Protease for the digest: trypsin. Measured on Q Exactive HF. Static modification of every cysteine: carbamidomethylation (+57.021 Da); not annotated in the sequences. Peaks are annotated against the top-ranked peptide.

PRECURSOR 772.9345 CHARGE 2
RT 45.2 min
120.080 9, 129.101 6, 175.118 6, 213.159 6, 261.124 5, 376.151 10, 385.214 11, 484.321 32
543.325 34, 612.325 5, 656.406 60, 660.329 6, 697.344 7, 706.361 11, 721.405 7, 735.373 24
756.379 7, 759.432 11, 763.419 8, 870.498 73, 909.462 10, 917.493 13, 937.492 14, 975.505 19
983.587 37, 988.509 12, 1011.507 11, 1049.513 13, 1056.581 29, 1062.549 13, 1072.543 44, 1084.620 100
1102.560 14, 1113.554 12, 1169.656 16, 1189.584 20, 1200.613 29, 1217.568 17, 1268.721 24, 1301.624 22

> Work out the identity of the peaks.
y1 (175.118) | y5 (543.325) | y6 (656.406) | y8 (870.498) | y9 (983.587) | y10 (1084.620) | b2 (213.159) | y12-CH4SO (1268.721)

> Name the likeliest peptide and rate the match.
  VLTM(ox)TLVDLPGLTR (near certain, 99%)